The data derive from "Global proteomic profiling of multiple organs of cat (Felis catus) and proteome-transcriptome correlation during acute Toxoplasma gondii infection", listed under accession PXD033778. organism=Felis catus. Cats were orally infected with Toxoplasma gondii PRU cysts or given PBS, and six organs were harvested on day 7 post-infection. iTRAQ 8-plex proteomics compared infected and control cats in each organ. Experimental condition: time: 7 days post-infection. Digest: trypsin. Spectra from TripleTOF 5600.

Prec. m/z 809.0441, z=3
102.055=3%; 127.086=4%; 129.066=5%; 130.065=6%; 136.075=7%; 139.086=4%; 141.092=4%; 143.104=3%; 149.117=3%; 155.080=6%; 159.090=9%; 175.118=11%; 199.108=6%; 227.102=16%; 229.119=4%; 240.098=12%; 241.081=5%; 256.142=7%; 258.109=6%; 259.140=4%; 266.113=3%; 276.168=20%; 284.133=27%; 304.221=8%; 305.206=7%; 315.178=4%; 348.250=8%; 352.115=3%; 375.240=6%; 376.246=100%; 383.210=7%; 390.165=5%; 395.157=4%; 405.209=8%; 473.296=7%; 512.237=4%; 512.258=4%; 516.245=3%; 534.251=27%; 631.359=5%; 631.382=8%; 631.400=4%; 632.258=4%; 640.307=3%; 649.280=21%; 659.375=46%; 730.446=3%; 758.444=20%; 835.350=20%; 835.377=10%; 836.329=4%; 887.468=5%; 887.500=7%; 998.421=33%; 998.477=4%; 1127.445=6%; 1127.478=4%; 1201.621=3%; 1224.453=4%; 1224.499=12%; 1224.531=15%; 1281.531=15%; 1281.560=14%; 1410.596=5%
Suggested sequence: (itraq8)-APWVEQEGPEYWDEETR (0.99)
Modifications: an iTRAQ 8-plex tag on the N-terminus
Formula: C102[13C]7H153N26[15N]O36
Calculated monoisotopic mass: 2424.1177 Da
Matched intensity: 73%
Cleavages seen: 16 of 16
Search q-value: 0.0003
Organism: Felis catus
Fragment annotation: 376.246: b1; 659.375: b3; 998.421: y7; 534.251: y4; 649.280: y5; 276.168: y2; 758.444: b4; 835.350: y6; 227.102: PE internal; 1281.531: y10; 1224.531: y9; 240.098: EQ-18 internal; 175.118: y1; 159.090: imm W; 405.209: y3; 631.382: a3; 348.250: a1; 136.075: imm Y; 887.500: b5; 473.296: b2; 383.210: PWV internal; 199.108: PE-28 internal; 155.080: GP internal; 258.109: EQ internal; 1410.596: y11; 390.165: PEY internal; 1127.478: y8; 127.086: GP-28 internal; 259.140: y2-17; 632.258: y5-17; 229.119: VE internal; 1201.621: b8; 640.307: PWVEQ internal; 102.055: imm E; 516.245: y4-18